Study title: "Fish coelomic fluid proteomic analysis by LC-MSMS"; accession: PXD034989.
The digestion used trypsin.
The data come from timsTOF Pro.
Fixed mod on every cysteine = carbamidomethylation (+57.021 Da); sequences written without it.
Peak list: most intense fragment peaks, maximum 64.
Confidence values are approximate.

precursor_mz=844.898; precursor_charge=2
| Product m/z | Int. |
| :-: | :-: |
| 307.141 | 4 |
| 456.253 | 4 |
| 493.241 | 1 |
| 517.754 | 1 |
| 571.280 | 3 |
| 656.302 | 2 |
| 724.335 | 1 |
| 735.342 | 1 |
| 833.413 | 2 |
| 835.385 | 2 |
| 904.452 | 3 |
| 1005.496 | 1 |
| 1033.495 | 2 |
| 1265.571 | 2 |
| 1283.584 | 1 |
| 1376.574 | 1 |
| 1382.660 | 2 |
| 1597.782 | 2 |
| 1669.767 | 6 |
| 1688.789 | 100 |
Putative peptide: RALDDYVAEYSVCK [0.99]
Modifications: only the fixed ones
Chemical formula: C73H113N19O25S
Calculated mass: 1687.7876 Da
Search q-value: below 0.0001
Order taken from the database: R1-D4, Y6-V7, C13-K14
What each peak is:
307.141	y2
456.253	b4
493.241	y4
571.280	b5
656.302	y5
833.413	b7
904.452	b8
1005.496	a9
1033.495	b9
1265.571	b11-18
1283.584	b11
1382.660	b12
1688.789	p